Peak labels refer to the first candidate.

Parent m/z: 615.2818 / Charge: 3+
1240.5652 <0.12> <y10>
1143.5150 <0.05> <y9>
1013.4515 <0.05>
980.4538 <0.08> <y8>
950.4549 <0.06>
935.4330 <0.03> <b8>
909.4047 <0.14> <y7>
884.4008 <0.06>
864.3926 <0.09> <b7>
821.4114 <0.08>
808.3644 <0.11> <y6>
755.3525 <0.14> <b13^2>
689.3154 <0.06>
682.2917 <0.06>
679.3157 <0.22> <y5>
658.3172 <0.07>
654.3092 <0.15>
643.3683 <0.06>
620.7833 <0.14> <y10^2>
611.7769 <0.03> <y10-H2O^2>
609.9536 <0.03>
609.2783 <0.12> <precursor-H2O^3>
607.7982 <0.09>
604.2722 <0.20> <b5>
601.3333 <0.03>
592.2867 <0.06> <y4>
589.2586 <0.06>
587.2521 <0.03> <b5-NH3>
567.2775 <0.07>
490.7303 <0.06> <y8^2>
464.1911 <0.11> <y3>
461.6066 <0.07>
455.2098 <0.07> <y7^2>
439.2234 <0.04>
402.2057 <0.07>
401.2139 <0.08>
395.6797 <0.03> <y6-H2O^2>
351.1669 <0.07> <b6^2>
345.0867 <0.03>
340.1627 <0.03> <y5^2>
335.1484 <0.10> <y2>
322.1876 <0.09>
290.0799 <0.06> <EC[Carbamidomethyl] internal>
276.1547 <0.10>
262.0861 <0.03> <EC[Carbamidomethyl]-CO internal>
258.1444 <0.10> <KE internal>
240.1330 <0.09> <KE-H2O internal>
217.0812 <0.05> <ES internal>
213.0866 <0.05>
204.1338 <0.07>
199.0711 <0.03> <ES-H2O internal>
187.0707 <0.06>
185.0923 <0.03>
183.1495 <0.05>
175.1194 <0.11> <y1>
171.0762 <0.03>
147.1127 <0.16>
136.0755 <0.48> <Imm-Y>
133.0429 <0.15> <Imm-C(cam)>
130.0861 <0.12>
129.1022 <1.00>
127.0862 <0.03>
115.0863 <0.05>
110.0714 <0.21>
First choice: KDC[Carbamidomethyl]SLPYATESKEC[Carbamidomethyl]R (99%)
PTMs: carbamidomethylation on C3 and carbamidomethylation on C14
Chemical formula: C75H122N22O28S2
Matched intensity: 49%
Bond coverage: 10 of 14
Source protein: Fibulin-1 (FBLN1, P23142)
Observed mass: 1842.824 Da

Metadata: Sample organism: Homo sapiens. The study characterises the normal human urinary proteome and endogenous peptidome as a reference for biomarker discovery. Urine from six healthy individuals was separated by ultrafiltration into a protein fraction and an endogenous peptide fraction, which were each fractionated and analysed by LC-MS/MS in duplicate injections. The sample: material: urine; clinical group: healthy; extract: protein fraction (ultrafiltration retentate, digested); fraction: fraction 7-9; method: LC-MS/MS, Q Exactive. Fragmentation: HCD.